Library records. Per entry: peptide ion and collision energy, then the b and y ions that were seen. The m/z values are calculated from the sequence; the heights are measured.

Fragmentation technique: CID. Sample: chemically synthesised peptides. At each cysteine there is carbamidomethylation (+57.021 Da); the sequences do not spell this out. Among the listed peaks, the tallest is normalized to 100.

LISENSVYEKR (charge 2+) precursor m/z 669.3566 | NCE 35
227.175 4 b2
303.214 18 y2
314.207 2 b3
432.257 4 y3
443.250 2 b4
448.235 5 y7²⁺
512.757 3 y8²⁺
556.273 100 y9²⁺
557.293 4 b5
595.320 16 y4
612.815 18 y10²⁺
644.325 1 b6
694.388 9 y5
743.393 1 b7
781.420 12 y6
895.463 22 y7
906.457 1 b8
1024.506 7 y8
1035.499 6 b9
1111.538 49 y9
1163.594 2 b10
1224.622 1 y10

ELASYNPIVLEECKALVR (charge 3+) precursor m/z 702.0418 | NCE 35
243.134 2 b2
274.187 1 y2
314.171 1 b3
387.271 1 y3
401.203 5 b4
438.242 1 y7²⁺
458.309 1 y4
502.763 2 y8²⁺
559.305 8 y9²⁺
586.404 1 y5
608.840 4 y10²⁺
665.382 2 y11²⁺
678.309 2 b6
713.908 41 y12²⁺
746.434 1 y6
770.929 100 y13²⁺
775.362 1 b7
823.908 1 b14²⁺
852.461 96 y14²⁺
859.427 1 b15²⁺
888.446 2 b8
915.969 1 b16²⁺
931.496 51 y16²⁺
965.503 1 b17²⁺
988.038 1 y17²⁺
1004.519 1 y8
1100.599 1 b10
1117.603 1 y9
1229.641 1 b11
1358.684 1 b12

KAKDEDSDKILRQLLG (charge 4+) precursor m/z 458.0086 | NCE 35
189.123 11 y2
200.139 1 b2
222.134 1 b4²⁺
229.782 1 b6³⁺
286.656 2 b5²⁺
297.135 1 b8³⁺
302.207 1 y3
314.215 1 y8³⁺
328.234 5 b3
339.833 1 b9³⁺
344.169 6 b6²⁺
350.229 1 y6²⁺
352.557 1 y9³⁺
377.528 4 b10³⁺
381.568 1 y10³⁺
387.685 1 b7²⁺
406.771 45 y7²⁺
415.222 3 b11³⁺
419.910 5 y11³⁺
430.266 18 y4
443.261 6 b4
445.199 7 b8²⁺
462.924 1 y12³⁺
467.256 6 b12³⁺
470.819 2 y8²⁺
501.267 16 y13³⁺
509.246 19 b9²⁺
509.942 15 b13³⁺
528.332 4 y9²⁺
543.965 8 y14³⁺
547.637 100 b14³⁺
565.788 9 b10²⁺
567.644 56 y15³⁺
571.848 20 y10²⁺
572.304 20 b5
585.332 17 b15³⁺
622.330 3 b11²⁺
629.362 10 y11²⁺
687.331 3 b6
693.883 4 y12²⁺
699.451 14 y6
700.381 7 b12²⁺
751.396 4 y13²⁺
764.410 3 b13²⁺
774.363 1 b7
812.535 6 y7
815.444 1 y14²⁺
820.952 3 b14²⁺
889.390 5 b8
940.630 1 y8
1017.485 1 b9
1130.569 1 b10

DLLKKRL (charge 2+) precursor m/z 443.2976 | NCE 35
132.102 1 y1
229.118 28 b2
272.700 11 y4²⁺
288.203 9 y2
299.700 1 b5²⁺
329.242 63 y5²⁺
342.202 6 b3
377.750 34 b6²⁺
385.784 100 y6²⁺
416.298 51 y3
470.297 1 b4
544.393 62 y4
598.392 3 b5
657.477 31 y5
754.493 1 b6
770.561 1 y6

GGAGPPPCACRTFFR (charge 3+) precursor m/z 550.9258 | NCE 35
161.597 1 y2²⁺
175.119 1 y1
186.087 1 b3
235.132 1 y3²⁺
243.109 6 b4
322.187 1 y2
340.162 2 b5
437.214 3 b6
443.721 2 y6²⁺
469.256 5 y3
479.240 2 y7²⁺
534.267 5 b7
559.255 1 y8²⁺
570.303 1 y4
607.781 5 y9²⁺
656.308 25 y10²⁺
694.298 3 b8
704.834 100 y11²⁺
726.405 2 y5
733.345 41 y12²⁺
738.829 2 b14²⁺
765.335 1 b9
768.864 4 y13²⁺
797.374 1 y14²⁺
886.435 1 y6
925.365 1 b10

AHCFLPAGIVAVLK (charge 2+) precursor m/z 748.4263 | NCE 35
209.103 2 b2
260.197 10 y2
350.242 4 y7²⁺
359.265 4 y3
369.134 25 b3
399.192 4 b7²⁺
430.302 4 y4
434.287 3 y9²⁺
484.245 6 b9²⁺
516.202 13 b4
529.371 6 y5
533.779 7 b10²⁺
564.363 7 y11²⁺
569.297 9 b11²⁺
618.832 24 b12²⁺
629.286 79 b5
642.455 13 y6
644.378 10 y12²⁺
675.374 8 b13²⁺
699.476 16 y7
712.908 30 y13²⁺
726.339 22 b6
770.513 6 y8
797.376 8 b7
854.398 11 b8
867.566 100 y9
967.482 7 b9
980.650 31 y10
1066.550 7 b10
1127.719 44 y11
1137.587 7 b11
1236.656 17 b12
1287.749 59 y12
1349.740 8 b13
1424.808 1 y13

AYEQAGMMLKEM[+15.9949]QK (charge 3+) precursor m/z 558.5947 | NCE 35
235.108 8 b2
275.171 1 y2
276.128 1 y4²⁺
340.176 1 y5²⁺
364.150 2 b3
396.718 1 y6²⁺
422.207 1 y3
462.238 3 y7²⁺
492.209 2 b4
527.758 1 y8²⁺
551.249 1 y4
563.246 1 b5
591.788 12 y10²⁺
620.267 1 b6
655.817 25 y11²⁺
679.344 1 y5
700.306 1 b12²⁺
720.338 100 y12²⁺
751.308 1 b7
764.336 1 b13²⁺
792.428 1 y6
801.870 5 y13²⁺
882.348 1 b8
923.469 1 y7
995.432 1 b9
1123.527 1 b10

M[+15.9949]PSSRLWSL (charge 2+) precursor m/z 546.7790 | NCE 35
219.134 38 y2
245.095 29 b2
288.134 1 b5²⁺
332.127 5 b3
344.676 2 b6²⁺
381.219 1 y6²⁺
405.213 13 y3
419.159 2 b4
424.735 4 y7²⁺
437.716 33 b7²⁺
473.261 13 y8²⁺
481.232 100 b8²⁺
518.297 9 y4
575.261 9 b5
674.398 7 y5
688.345 26 b6
761.430 27 y6
848.462 50 y7
874.424 47 b7
945.515 16 y8
961.456 10 b8

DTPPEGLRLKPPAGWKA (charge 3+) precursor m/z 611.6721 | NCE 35
217.082 1 b2
218.150 1 y2
231.129 1 y4²⁺
314.135 1 b3
315.174 1 y6²⁺
363.700 3 y7²⁺
404.229 1 y3
411.187 1 b4
433.722 1 b8²⁺
461.251 1 y4
484.290 1 y9²⁺
490.264 1 b9²⁺
532.288 1 y5
540.230 100 b5
554.311 3 b10²⁺
562.340 1 y10²⁺
602.838 3 b11²⁺
629.341 1 y6
647.393 1 y12²⁺
651.364 1 b12²⁺
710.336 1 b7
711.914 1 y13²⁺
715.394 1 b14²⁺
726.393 3 y7
760.441 12 y14²⁺
808.967 41 y15²⁺
854.488 1 y8
859.491 1 y16²⁺
866.437 1 b8
872.481 1 b16²⁺
967.572 1 y9
979.521 1 b9
1107.616 1 b10
1123.673 1 y10
1293.779 1 y12

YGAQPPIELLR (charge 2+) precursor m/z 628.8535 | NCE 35
221.092 7 b2
288.203 1 y2
292.129 10 b3
322.211 1 y5²⁺
370.737 1 y6²⁺
401.287 2 y3
419.263 10 y7²⁺
420.188 33 b4
483.293 2 y8²⁺
517.241 2 b5
518.811 1 y9²⁺
530.330 2 y4
547.322 1 y10²⁺
614.293 1 b6
643.414 1 y5
727.377 1 b7
740.466 5 y6
837.519 100 y7
856.420 1 b8
965.578 2 y8
969.504 1 b9
1036.615 1 y9
1082.588 2 b10
1093.636 1 y10

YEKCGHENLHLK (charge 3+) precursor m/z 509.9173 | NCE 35
147.113 3 y1
199.132 1 y3²⁺
211.108 1 b3²⁺
255.674 1 y4²⁺
260.197 10 y2
291.123 1 b4²⁺
293.113 23 b2
312.695 1 y5²⁺
377.216 1 y6²⁺
388.163 16 b6²⁺
397.256 6 y3
421.208 1 b3
445.746 8 y7²⁺
452.685 13 b7²⁺
474.257 7 y8²⁺
510.340 1 y4
554.272 40 y9²⁺
566.248 4 b9²⁺
581.239 3 b4
618.319 100 y10²⁺
624.383 20 y5
634.777 70 b10²⁺
638.260 2 b5
682.841 40 y11²⁺
691.320 88 b11²⁺
753.425 21 y6
775.319 3 b6
890.484 1 y7
904.362 1 b7
947.506 2 y8
1018.405 1 b8
1107.536 2 y9
1131.489 2 b9
1268.548 1 b10

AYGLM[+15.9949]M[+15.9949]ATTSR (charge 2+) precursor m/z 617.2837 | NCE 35
175.119 1 y1
235.108 9 b2
262.151 8 y2
268.145 1 y5²⁺
292.129 19 b3
363.199 26 y3
405.213 7 b4
415.181 37 y7²⁺
464.246 32 y4
471.723 19 y8²⁺
500.234 100 y9²⁺
535.283 20 y5
552.249 8 b5
581.765 33 y10²⁺
682.319 36 y6
699.284 6 b6
770.321 11 b7
829.354 71 y7
871.369 9 b8
942.438 7 y8
972.417 4 b9
999.460 56 y9
1059.448 2 b10
1162.523 1 y10

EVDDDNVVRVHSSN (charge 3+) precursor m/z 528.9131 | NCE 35
220.093 1 y2
229.118 2 b2
272.130 1 y5²⁺
307.125 1 y3
344.145 1 b3
350.180 10 y6²⁺
399.714 21 y7²⁺
444.184 1 y4
449.249 10 y8²⁺
459.172 1 b4
506.270 21 y9²⁺
543.252 2 y5
563.784 33 y10²⁺
571.278 1 b10²⁺
574.199 1 b5
621.297 45 y11²⁺
639.807 1 b11²⁺
678.811 100 y12²⁺
683.323 2 b12²⁺
688.242 1 b6
699.353 1 y6
726.839 4 b13²⁺
728.345 1 y13²⁺
787.310 1 b7
798.422 1 y7
886.379 1 b8
897.490 1 y8
1042.480 1 b9

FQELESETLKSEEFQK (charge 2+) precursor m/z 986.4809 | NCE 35
275.171 1 y2
276.134 2 b2
405.177 19 b3
422.240 17 y3
504.772 1 y8²⁺
518.261 9 b4
551.282 21 y4
555.295 1 y9²⁺
603.306 8 b10²⁺
647.304 9 b5
663.333 6 y11²⁺
680.325 14 y5
711.343 1 b12²⁺
727.854 5 y12²⁺
734.336 6 b6
767.357 96 y6
775.865 8 b13²⁺
784.396 36 y13²⁺
848.917 48 y14²⁺
849.399 48 b14²⁺
863.378 8 b7
895.452 69 y7
912.947 9 y15²⁺
913.428 12 b15²⁺
964.426 14 b8
1008.536 30 y8
1077.510 16 b9
1109.584 58 y9
1205.605 3 b10
1238.626 29 y10
1292.637 10 b11
1325.658 100 y11
1421.679 22 b12
1454.701 48 y12
1550.722 33 b13
1567.785 21 y13
1696.828 20 y14
1697.791 26 b14
1825.849 8 b15